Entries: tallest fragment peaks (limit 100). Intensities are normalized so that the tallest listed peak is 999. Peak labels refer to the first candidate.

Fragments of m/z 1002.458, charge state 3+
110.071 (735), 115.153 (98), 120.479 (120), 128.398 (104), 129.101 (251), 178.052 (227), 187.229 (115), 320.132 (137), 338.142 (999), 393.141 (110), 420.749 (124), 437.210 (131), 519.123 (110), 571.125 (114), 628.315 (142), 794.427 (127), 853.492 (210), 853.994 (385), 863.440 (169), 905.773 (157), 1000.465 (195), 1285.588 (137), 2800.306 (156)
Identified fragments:
863.440	y7
338.142	b3 +EAH
437.210	b4 +V
320.132	b3-H2O
110.071	Imm-H
Possible sequences:
- EAHVFC[+57.0215]LNDTTSTESELAHQQALM[+15.9949]TR: low
Precursor neutral mass: 3004.352 Da

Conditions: Organism: Streptomyces coelicolor A3(2). Sample details: strain: A3(2); material: 70S ribosome fraction; genotype: wblC deletion mutant; treatment: tetracycline; dose: 0.25 µg/ml; time: 2 h. The proteins were cleaved with trypsin. Tandem mass spectra were obtained on Q Exactive by means of HCD fragmentation.